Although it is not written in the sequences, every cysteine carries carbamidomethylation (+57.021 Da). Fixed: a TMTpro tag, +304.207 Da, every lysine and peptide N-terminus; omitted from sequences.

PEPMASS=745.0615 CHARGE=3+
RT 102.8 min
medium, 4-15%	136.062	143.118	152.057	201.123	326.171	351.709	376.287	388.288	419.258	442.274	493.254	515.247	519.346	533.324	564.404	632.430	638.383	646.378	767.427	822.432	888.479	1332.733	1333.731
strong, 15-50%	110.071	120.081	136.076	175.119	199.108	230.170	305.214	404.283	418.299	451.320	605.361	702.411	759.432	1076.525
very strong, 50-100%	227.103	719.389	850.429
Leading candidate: LDADMPEVAVEGPN(-nh3)GK
Probability correct: 0.75
Explained peaks: y1 at 451.320, y3 at 605.361, y4 at 702.411, y4(2+) at 351.709, y5 at 759.432, y6 at 888.479, b1 at 418.299, b2 at 533.324, b4 at 719.389, b5 at 850.429, b7 at 1076.525, a5 at 822.432, PE-CO internal at 199.108, PE internal at 227.103, PEV internal at 326.171, intact tag at 305.214

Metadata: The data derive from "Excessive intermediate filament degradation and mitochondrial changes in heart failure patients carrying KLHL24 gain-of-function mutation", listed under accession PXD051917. Organism(s): Homo sapiens. Cleavage enzyme: trypsin. Acquisition: HCD on Orbitrap Exploris 480.